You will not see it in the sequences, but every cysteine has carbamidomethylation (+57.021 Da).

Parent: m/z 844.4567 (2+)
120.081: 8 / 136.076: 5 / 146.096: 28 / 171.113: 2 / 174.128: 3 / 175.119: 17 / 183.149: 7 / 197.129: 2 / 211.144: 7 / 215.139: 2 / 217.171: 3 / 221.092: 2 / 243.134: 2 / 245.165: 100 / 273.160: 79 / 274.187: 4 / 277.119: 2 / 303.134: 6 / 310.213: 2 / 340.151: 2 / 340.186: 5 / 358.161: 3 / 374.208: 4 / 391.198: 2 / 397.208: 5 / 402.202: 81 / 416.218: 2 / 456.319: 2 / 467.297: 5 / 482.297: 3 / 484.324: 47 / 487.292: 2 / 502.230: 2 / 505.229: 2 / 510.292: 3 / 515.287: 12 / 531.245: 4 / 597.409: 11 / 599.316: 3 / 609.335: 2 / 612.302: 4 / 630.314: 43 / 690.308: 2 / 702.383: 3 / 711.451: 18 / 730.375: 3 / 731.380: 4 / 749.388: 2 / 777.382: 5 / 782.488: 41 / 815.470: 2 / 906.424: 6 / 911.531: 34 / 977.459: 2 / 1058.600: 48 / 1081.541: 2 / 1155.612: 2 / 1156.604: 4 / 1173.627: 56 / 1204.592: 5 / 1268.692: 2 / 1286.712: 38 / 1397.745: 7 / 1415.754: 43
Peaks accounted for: 245.165 a2, 402.202 b3, 273.160 b2, 1173.627 y10, 1058.600 y9, 484.324 y4, 1415.754 y12, 630.314 b5, 782.488 y7, 1286.712 y11, 911.531 y8, 711.451 y6, 175.119 y1, 515.287 b4, 597.409 y5, 120.081 F immonium, 183.149 internal LP-CO, 1397.745 y12-H2O, 211.144 internal LP, 906.424 b7, 467.297 y4-NH3, 1204.592 b10, 777.382 b6, 274.187 y2, 1156.604 y10-NH3, 612.302 b5-H2O, 374.208 a3, 358.161 internal ELD, 505.229 internal FELD, 310.213 internal PIV, 243.134 internal EL, 215.139 internal EL-CO, 749.388 a6, 340.151 internal ELD-H2O, 1155.612 y10-H2O, 277.119 internal FE, 977.459 b8, 1268.692 y11-H2O, 487.292 a4
Possible peptides:
1) (+26)-VFELDFEANLPIVR | 85%
Mods: an acetaldehyde adduct on the N-terminus; Calculated monoisotopic mass: 1686.8981 Da; Matched intensity: 88%; Backbone bonds with an ion: 11 of 13; Measured neutral mass: 1686.899 Da; Residues whose order the peaks leave open: V1-F2, P11-I12

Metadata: Species: Cupriavidus necator H16. Sample conditions: strain: H16 (DSM 428); genome: GCA_000009285.2; material: whole cells; setting: chemostat steady state; medium: minimal medium, ammonium limitation (fructose carbon source); dilution rate: 0.25 per hour. The protein sample was treated with trypsin for digestion. Instrument used: Q Exactive HF. Fragmentation used: HCD.